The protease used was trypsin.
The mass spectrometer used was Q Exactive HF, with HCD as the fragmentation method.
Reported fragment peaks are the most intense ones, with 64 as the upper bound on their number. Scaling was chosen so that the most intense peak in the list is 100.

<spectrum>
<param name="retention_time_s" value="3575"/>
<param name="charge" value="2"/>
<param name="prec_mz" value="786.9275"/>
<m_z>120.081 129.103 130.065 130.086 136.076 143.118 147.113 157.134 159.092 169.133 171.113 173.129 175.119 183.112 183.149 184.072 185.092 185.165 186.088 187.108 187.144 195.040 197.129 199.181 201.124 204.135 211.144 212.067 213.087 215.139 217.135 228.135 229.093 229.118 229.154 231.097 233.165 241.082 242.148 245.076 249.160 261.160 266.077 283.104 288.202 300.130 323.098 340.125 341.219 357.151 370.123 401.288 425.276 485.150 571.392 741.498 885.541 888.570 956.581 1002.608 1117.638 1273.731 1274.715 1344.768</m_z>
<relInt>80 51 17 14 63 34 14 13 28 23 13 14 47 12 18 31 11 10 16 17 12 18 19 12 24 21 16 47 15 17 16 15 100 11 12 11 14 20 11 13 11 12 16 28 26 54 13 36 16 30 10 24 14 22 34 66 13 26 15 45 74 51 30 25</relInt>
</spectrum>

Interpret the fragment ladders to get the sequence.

Precursor: m/z 786.9275; charge: 2+; neutral mass: 1571.840 Da.

The y series goes from the C-terminus, and its starting value is water plus a proton (19.018):
y1 175.119: +156.101 = R
y2 288.202: +113.083 = L/I
y3 401.288: +113.086 = L/I
y5 571.392: +170.104 = a mass that would fit A + V, or G + L/I
y7 741.498: +170.106 = a mass that would fit A + V, or G + L/I
y8 888.570: +147.072 = F
y9 1002.608: +114.038 = N
y10 1117.638: +115.030 = D
y ion 1273.731: +156.093 = a mass that would fit R, or G + V
y ion 1344.768: +71.037 = A
Step from the last y ion to MH+: 228.08 = a mass that would fit M + P, or N + N

In the b series, reading runs from the N-terminus and begins at a proton (1.007):
b2 229.093: +228.086 = a mass that would fit M + P, or N + N
b3 300.130: +71.037 = A
b4 357.151: +57.021 = G

Between the cleavages of b 357.151 and y 1117.638, by the precursor mass: 99.07 = V

Putting the steps together: <gap 228.086>AGVDNF<gap 170.106><gap 170.104>LLR. This is not a full sequence. L = Leu or Ile.

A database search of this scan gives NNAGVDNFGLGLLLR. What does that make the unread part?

228.086: NN, 228.086 by calculation
170.106: GL, 170.106 by calculation
170.104: GL, 170.106 by calculation
Peptide mass: 1571.842 Da (calculated).

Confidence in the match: 99%
Annotated peaks:
| m/z | ion |
|---|---|
| 120.08 | imm. F |
| 143.12 | internal-GL-CO |
| 171.11 | internal-GL |
| 175.12 | y1 |
| 186.09 | internal-NA |
| 212.07 | b2-NH3 |
| 228.14 | internal-AGV |
| 229.09 | b2 |
| 283.10 | b3-NH3 |
| 288.20 | y2 |
| 300.13 | b3 |
| 340.13 | b4-NH3 |
| 341.22 | internal-GLGL |
| 357.15 | b4 |
| 401.29 | y3 |
| 571.39 | y5 |
| 741.50 | y7 |
| 888.57 | y8 |
| 1002.61 | y9 |
| 1117.64 | y10 |
| 1273.73 | y12 |
| 1344.77 | y13 |